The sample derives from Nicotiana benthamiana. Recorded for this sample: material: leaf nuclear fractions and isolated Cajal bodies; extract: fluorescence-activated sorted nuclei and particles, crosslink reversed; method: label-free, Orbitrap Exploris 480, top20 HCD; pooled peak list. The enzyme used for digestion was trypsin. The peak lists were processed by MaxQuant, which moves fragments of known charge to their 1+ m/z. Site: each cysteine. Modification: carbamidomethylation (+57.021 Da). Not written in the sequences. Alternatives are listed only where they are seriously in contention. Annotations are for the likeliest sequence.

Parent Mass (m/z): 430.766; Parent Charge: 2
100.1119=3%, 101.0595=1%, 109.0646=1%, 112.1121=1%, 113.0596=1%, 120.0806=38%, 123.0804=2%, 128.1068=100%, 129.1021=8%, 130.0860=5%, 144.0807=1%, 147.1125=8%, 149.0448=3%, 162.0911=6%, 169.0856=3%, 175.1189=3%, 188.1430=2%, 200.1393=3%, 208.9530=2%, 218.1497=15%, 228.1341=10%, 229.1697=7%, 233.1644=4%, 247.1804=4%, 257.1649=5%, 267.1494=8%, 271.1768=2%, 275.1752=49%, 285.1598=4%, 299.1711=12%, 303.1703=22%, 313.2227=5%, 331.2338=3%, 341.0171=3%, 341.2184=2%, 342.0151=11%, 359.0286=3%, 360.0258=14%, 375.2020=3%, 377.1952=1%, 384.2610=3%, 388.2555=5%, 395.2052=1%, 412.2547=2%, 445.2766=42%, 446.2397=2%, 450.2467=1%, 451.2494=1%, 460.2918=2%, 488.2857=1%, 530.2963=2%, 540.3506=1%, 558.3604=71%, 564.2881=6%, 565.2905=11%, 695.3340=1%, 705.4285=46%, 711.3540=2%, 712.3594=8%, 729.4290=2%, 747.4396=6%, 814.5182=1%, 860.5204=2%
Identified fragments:
- 147.1125: y1 +K
- 218.1497: y2 +A
- 331.2338: y3 +L
- 388.2555: y4 +G
- 445.2766: y5 +G
- 558.3604: y6 +I
- 705.4285: y7 +F
- 303.1703: b2 +[+42.0106]-IF
- 530.2963: b5 +IGG
- 129.1021: y1-18
- 130.0860: y1-17
- 200.1393: y2-18
- 313.2227: y3-18
- 285.1598: b2-18
- 128.1068: a1
- 275.1752: a2
- 860.5204: precursor
- 228.1341: int IGG
- 299.1711: int GGLA
- 341.2184: int IGGL
- 375.2020: int FIGG
- 120.0806: immonium F
Sequence: [+42.0106]-IFIGGLAK (more likely than not, 75%)
Neutral mass: 859.517 Da